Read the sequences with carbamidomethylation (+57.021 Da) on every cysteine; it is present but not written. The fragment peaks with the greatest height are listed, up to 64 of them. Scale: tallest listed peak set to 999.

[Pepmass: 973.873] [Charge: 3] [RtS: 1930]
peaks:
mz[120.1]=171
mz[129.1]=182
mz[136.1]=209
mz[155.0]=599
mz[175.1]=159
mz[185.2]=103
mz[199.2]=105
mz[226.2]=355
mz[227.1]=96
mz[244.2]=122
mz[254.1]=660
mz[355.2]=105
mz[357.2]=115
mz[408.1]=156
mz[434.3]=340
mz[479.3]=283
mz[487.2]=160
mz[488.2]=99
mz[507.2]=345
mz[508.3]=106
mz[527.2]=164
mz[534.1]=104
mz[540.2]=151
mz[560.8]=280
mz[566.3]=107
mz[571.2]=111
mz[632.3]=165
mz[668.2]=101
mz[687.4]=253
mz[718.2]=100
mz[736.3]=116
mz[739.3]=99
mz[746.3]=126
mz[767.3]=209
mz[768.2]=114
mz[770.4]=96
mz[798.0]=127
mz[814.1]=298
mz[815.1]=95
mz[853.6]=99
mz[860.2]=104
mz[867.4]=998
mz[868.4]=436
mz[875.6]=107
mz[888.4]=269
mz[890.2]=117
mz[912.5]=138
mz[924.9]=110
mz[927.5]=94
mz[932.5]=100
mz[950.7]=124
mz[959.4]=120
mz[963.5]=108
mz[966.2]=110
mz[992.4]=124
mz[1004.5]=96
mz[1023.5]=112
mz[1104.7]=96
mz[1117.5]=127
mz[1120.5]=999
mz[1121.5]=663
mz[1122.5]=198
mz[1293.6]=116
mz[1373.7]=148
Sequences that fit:
1. TTQPVPGTANVAGVPGVPGVPGVPGPSLLQR 0.90
Mods: none
Molecular formula: C130H215N37O39
Monoisotopic mass: 2918.5978 Da
Matched intensity: 39%
Bond coverage: 11 of 30
From protein: Brahma-associated protein of 60 kDa (Bap60, Q9VYG2)
Protein positions: 46-76
Organism: Drosophila melanogaster
Order not fixed by the main ion series: T1-V5, P6-V11, A12-V14, P15-V17, P18-V20, P26-Q30
Peak identities:
1120.5 → y11
867.4 → y8
1121.5 → y11 isotope
868.4 → y8 isotope
434.3 → y8++
814.1 → y17++
560.8 → y11++
527.2 → b5
175.1 → y1
1373.7 → y14
1293.6 → b14
357.2 → y6++
1023.5 → y10
966.2 → y9
770.4 → y7
927.5 → y20++

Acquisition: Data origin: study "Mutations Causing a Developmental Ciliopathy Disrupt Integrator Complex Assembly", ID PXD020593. The study's record names Drosophila melanogaster and Homo sapiens. Conditions of this sample: strain: S2. The proteins had been digested by trypsin. Acquisition instrument: Orbitrap Fusion. The fragment scans are low resolution (about ±0.5 m/z).